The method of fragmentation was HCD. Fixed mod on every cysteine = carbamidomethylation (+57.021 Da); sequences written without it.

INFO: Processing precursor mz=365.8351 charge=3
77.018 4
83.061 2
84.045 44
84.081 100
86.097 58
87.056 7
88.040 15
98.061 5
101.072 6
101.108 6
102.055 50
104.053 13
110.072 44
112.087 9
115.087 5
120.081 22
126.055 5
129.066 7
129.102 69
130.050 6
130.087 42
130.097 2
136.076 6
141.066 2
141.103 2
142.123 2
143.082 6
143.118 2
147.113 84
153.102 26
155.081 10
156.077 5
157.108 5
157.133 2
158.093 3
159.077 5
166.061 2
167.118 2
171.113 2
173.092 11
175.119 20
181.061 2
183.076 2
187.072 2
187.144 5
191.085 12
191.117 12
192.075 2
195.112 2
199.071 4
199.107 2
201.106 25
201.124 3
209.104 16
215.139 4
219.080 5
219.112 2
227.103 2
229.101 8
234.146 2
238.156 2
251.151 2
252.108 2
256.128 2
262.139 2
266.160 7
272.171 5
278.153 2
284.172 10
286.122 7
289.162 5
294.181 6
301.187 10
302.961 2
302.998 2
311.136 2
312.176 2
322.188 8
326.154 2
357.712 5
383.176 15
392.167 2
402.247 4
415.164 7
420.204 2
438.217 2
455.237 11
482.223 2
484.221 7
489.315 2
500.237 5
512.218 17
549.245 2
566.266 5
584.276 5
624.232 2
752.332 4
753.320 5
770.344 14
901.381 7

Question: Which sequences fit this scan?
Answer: PPMGEEGNHK
Assignment confidence: very high, 99%
Other candidates: none close

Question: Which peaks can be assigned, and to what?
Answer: E-H2O immonium at 84.05, K-NH3 immonium at 84.08, N immonium at 87.06, K immonium at 101.11, E immonium at 102.06, M immonium at 104.05, H immonium at 110.07, y1-H2O+ at 129.10, y1-NH3+ at 130.09, y1+ at 147.11, a2+ at 167.12, b2+ at 195.11, y2-H2O+ at 266.16, y2+ at 284.17, internal-PMG at 286.12, b3+ at 326.15, b4+ at 383.18, internal-PMGE at 415.16, y4+ at 455.24, a5+ at 484.22, b5+ at 512.22, y5-H2O+ at 566.27, y5+ at 584.28, y7-H2O+ at 752.33, y7-NH3+ at 753.32, y7+ at 770.34, y8+ at 901.38

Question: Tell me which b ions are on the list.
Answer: b2, b3, b4 and b5.

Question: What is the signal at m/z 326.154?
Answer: Identity of m/z 326.154: b3+ - the first 3 residues (PPM), charge 1+.